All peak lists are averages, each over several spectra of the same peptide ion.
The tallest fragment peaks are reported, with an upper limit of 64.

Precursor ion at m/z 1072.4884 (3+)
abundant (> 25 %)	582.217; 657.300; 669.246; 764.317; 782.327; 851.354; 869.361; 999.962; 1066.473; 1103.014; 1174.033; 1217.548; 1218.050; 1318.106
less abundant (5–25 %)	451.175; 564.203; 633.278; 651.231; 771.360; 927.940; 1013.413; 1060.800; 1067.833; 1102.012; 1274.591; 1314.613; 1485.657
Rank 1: TFSDMSISGSGFGSGSGLGGLSTDMDSFASKPK
Est. probability: 90%
Molecular formula: C136H211N35O51S2
Calculated monoisotopic mass: 3214.4435 Da
Matched intensity: 58%
Bonds covered: 9 of 32
Residues whose order the peaks leave open: T1-D4, G9-S10, G11-F12, G13-S14, G15-L21, S22-K33
Peak assignments: 451.175 b4, 564.203 b5-H2O, 582.217 b5, 651.231 b6-H2O, 657.300 y12++, 669.246 b6, 764.317 b7-H2O, 782.327 b7, 851.354 b8-H2O, 869.361 b8, 927.940 y19++, 999.962 y21++, 1013.413 b10, 1066.473 p-H2O+++, 1102.012 y23++, 1174.033 y25++

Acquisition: organism=Zea mays. Precursor fragmentation: CID.